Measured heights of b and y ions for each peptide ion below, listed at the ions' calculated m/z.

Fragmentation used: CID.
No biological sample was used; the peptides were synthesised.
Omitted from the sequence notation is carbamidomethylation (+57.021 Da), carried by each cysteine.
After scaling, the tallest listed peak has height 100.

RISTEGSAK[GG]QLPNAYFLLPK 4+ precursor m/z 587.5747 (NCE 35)
235.670	2	y4++
244.166	11	y2
270.192	3	b2
294.161	1	b5++
309.205	3	y5++
322.672	2	b6++
357.250	15	y3
366.188	4	b7++
390.736	13	y6++
391.539	3	b10+++
401.706	8	b8++
426.255	5	y7++
429.233	4	b11+++
458.272	9	b4
461.584	3	b12+++
470.334	15	y4
483.276	1	y8++
499.599	10	b13+++
515.964	3	y12+++
522.775	15	b9++
523.278	75	b14+++
531.803	100	y9++
539.643	5	y13+++
568.654	43	y14+++
577.632	9	b15+++
617.402	40	y5
626.655	7	b16+++
630.676	1	y16+++
643.347	92	b11++
644.336	19	b6
652.374	22	y11++
664.350	13	b17+++
691.873	3	b12++
693.369	3	y18+++
702.044	18	b18+++
731.368	10	b7
734.395	3	b19+++
748.894	11	b13++
773.443	27	y12++
780.465	30	y6
784.413	37	b14++
802.405	10	b8
808.962	16	y13++
851.503	10	y7
852.478	10	y14++
865.945	7	b15++
880.988	11	y15++
939.479	9	b16++
945.510	1	y16++
965.545	5	y8
996.021	6	b17++
1062.598	6	y9

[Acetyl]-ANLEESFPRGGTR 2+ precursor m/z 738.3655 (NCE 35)
228.098	30	b2
276.167	4	y2
322.185	17	y6++
333.188	8	y3
341.182	60	b3
390.210	55	y4
395.720	13	y7++
439.236	100	y8++
470.225	51	b4
503.757	79	y9++
543.764	3	b9++
546.311	10	y5
568.278	22	y10++
572.275	4	b10++
599.267	23	b5
600.786	14	b11++
624.820	33	y11++
643.363	40	y6
651.310	20	b12++
681.842	31	y12++
686.299	22	b6
790.432	11	y7
833.368	11	b7
877.464	25	y8
930.420	8	b8
1006.506	16	y9
1086.521	40	b9
1135.549	10	y10
1143.543	3	b10
1200.564	3	b11
1248.633	1	y11
1301.612	25	b12

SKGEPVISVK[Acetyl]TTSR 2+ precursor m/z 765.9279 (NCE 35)
363.199	2	y3
402.198	14	b4
464.246	4	y4
565.332	6	y10++
598.320	6	b6
634.352	11	y5
635.356	1	b12++
711.404	12	b7
722.412	3	y13++
733.420	7	y6
798.436	2	b8
820.452	31	y7
897.504	5	b9
933.536	19	y8
1032.605	4	y9
1067.609	3	b10
1129.658	100	y10
1168.657	1	b11
1258.700	4	y11
1315.722	22	y12

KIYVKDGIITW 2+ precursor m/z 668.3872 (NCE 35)
205.097	6	y1
242.186	8	b2
306.145	49	y2
374.224	4	b6++
405.250	9	b3
419.229	5	y3
459.276	6	b8++
466.266	3	y8++
504.318	28	b4
515.818	9	b9++
532.313	2	y4
566.342	47	b10++
589.334	8	y5
604.340	8	y10++
632.413	17	b5
704.361	6	y6
747.440	17	b6
804.461	6	b7
832.456	34	y7
917.545	35	b8
931.525	27	y8
1030.630	99	b9
1094.588	100	y9
1131.677	19	b10
1207.672	51	y10

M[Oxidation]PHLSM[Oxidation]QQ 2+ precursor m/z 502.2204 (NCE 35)
147.076	13	y1
245.095	17	b2
275.135	21	y2
365.157	5	b6++
380.176	3	y6++
382.154	8	b3
422.170	19	y3
428.703	3	y7++
429.186	45	b7++
495.238	17	b4
509.202	3	y4
582.270	19	b5
622.286	11	y5
729.306	49	b6
759.345	14	y6
856.398	2	y7
857.364	100	b7

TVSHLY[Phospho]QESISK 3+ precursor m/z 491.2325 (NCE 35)
201.123	8	b2
234.145	1	y2
391.168	3	b6++
434.261	4	y4
455.197	4	b7++
519.718	2	b8++
524.242	2	y8++
563.304	5	y5
592.771	1	y9++
636.287	100	y10++
685.821	6	y11++
691.362	3	y6
781.328	1	b6
1047.476	1	y8

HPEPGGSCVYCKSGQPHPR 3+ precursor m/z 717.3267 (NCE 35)
235.119	7	b2
272.172	5	y2
346.185	26	y6++
364.162	1	b3
453.749	2	y8++
506.283	13	y4
533.764	4	y9++
575.257	1	b6
615.296	2	y10++
634.342	2	y5
662.289	2	b7
686.792	5	b12++
691.363	9	y6
758.819	1	b14++
778.395	15	y7
845.383	2	y15++
871.375	2	b16++
893.909	100	y16++
906.490	5	y8
921.388	3	b9
939.904	3	b17++
958.431	26	y17++
988.431	2	b18++
1006.957	20	y18++
1066.521	6	y9
1084.452	2	b10
1229.584	2	y10
1244.482	2	b11

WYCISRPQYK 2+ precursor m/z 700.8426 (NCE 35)
310.176	12	y2
346.198	3	y5++
350.150	17	b2
389.714	2	y6++
438.235	2	y3
482.229	3	b7++
510.181	32	b3
526.271	62	y8++
535.287	42	y4
546.258	5	b8++
607.803	48	y9++
623.265	8	b4
627.790	14	b9++
691.389	67	y5
778.421	67	y6
866.398	58	b6
891.505	50	y7
963.451	2	b7
1051.535	100	y8
1091.509	21	b8
1214.599	11	y9
1254.572	15	b9

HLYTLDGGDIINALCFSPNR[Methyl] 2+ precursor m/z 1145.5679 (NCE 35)
400.230	11	y3
414.214	5	b3
487.262	21	y4
515.261	1	b4
599.809	2	b11++
603.308	1	y10++
628.345	11	b5
634.331	8	y5
743.372	41	b6
774.385	2	y14++
794.361	27	y6
857.415	13	b8
902.440	3	b16++
907.445	14	y7
938.965	4	y17++
945.956	1	b17++
972.442	50	b9
978.483	18	y8
994.483	15	b18++
1020.496	14	y18++
1051.504	10	b19++
1077.038	4	y19++
1085.526	16	b10
1092.526	64	y9
1198.610	48	b11
1205.609	67	y10
1312.653	17	b12
1318.694	45	y11
1383.690	13	b13
1433.721	16	y12
1490.742	3	y13
1496.774	22	b14
1547.763	100	y14
1656.805	5	b15
1662.790	41	y15
1775.875	27	y16
1803.873	12	b16
1876.922	28	y17
1890.906	14	b17

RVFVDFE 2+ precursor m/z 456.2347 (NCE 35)
148.060	26	y1
256.177	4	b2
295.129	40	y2
309.174	1	b5++
382.708	15	b6++
403.245	22	b3
410.156	23	y3
502.314	45	b4
509.224	7	y4
617.341	62	b5
656.293	3	y5
764.409	100	b6

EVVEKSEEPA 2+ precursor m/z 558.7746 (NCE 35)
187.108	100	y2
229.118	21	b2
316.150	9	y3
328.187	6	b3
445.193	43	y4
457.229	6	b4
465.724	9	b8++
494.253	13	y9++
514.251	64	b9++
532.225	23	y5
585.324	6	b5
660.320	45	y6
672.356	4	b6
789.362	49	y7
801.399	9	b7
888.431	62	y8
930.441	83	b8
987.499	2	y9

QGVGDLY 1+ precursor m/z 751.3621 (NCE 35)
285.156	8	b3
295.165	12	y2
410.192	8	y3
457.204	27	b5
467.214	12	y4
566.282	19	y5
570.288	100	b6
623.304	8	y6